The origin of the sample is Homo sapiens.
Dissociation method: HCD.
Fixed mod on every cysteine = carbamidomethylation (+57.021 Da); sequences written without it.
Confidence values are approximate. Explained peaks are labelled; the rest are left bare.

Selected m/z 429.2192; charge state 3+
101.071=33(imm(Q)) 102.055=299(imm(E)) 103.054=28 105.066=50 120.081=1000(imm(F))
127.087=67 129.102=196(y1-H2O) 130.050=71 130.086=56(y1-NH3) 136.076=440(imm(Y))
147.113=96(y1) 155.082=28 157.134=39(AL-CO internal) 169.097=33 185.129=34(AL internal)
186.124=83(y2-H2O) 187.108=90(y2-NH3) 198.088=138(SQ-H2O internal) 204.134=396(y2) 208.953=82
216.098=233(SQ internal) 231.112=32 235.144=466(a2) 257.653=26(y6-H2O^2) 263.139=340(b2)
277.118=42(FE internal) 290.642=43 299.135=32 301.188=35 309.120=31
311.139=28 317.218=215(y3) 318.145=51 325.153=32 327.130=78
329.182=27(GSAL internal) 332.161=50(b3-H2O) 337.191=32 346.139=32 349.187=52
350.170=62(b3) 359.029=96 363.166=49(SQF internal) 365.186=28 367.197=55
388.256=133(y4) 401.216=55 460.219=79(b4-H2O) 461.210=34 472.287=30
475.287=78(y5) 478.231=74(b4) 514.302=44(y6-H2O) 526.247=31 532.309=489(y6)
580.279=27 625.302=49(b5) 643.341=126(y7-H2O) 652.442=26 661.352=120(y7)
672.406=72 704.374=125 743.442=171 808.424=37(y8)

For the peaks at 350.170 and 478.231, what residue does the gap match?
The gap equals 128.061 and corresponds to glutamine (Q), which has a residue mass of 128.059.

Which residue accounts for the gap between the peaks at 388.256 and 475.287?
The peaks are 87.031 apart, matching serine (S) with residue mass 87.032.

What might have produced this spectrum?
{"YVSQFEGSALGK": "secure, 99%"}